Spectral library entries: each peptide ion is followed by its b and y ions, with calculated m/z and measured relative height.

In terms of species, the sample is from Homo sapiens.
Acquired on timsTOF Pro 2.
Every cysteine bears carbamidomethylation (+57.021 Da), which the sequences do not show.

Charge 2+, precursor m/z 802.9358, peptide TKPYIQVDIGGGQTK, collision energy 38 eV
248.160 83 y2
327.203 71 b3
433.241 65 y4
490.262 92 y5
547.283 95 y6
603.350 61 b5
660.367 65 y7
731.409 49 b6
775.394 11 y8
830.477 60 b7
874.463 85 y9
945.504 47 b8
1002.521 75 y10
1058.588 100 b9
1115.605 42 y11
1115.609 52 b10
1278.669 43 y12
1357.711 45 b13
1375.722 62 y13

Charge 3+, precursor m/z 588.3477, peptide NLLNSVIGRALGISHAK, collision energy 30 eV
218.150 9 y2
228.134 22 b2
341.218 29 b3
355.209 8 y3
442.241 10 y4
455.261 6 b4
476.788 19 y9 2+
484.288 11 b9 2+
505.299 9 y10 2+
542.293 8 b5
555.325 6 y5
561.841 31 y11 2+
611.375 12 y12 2+
612.346 8 y6
641.362 6 b6
654.891 41 y13 2+
661.401 1 b13 2+
704.917 8 b14 2+
711.912 66 y14 2+
725.430 5 y7
754.446 5 b7
768.454 100 y15 2+
773.447 8 b15 2+
796.468 5 y8
811.467 2 b8
824.996 9 y16 2+
1009.590 6 y10
1038.605 6 b10

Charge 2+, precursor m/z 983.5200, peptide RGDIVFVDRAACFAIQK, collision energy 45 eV
329.157 92 b3
606.361 65 y5
902.473 65 b8
908.466 100 y8
1064.567 55 y9

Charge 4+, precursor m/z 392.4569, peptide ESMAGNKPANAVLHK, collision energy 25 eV
284.172 59 y2
397.256 100 y3
496.324 85 y4
567.361 58 y5
574.830 61 y11 2+
681.404 66 y6
752.441 51 y7
849.494 66 y8

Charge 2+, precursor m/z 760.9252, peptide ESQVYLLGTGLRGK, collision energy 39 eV
444.209 90 b4
530.341 56 y5
607.272 79 b5
631.389 44 y6
688.410 96 y7
720.356 78 b6
801.494 38 y8
833.440 30 b7
890.462 36 b8
914.578 100 y9
1077.641 38 y10
1161.615 76 b11
1176.710 38 y11

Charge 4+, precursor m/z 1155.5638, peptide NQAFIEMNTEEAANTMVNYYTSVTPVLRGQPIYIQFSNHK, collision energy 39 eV
243.109 97 b2
284.172 62 y2
314.146 72 b3
461.214 93 b4
485.247 23 y4
574.298 48 b5
575.306 49 y9 2+
623.833 77 y10 2+
703.341 22 b6
716.373 100 y12 2+
834.381 97 b7
948.424 92 b8
949.026 65 y16 2+
999.550 64 y17 2+
1049.084 66 y18 2+
1092.600 78 y19 2+
1143.124 33 y20 2+
1224.655 26 y21 2+
1306.187 62 y22 2+
1307.557 25 b11
1363.208 23 y23 2+
1378.594 31 b12
1412.743 37 y24 2+
1449.631 39 b13
1478.263 13 y25 2+
1528.787 35 y26 2+
1587.839 33 y13

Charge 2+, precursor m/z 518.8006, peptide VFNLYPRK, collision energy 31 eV
247.144 10 b2
361.187 18 b3
400.267 27 y3
474.271 13 b4
563.330 74 y4
676.414 41 y5
790.457 100 y6
890.488 14 b7
937.525 11 y7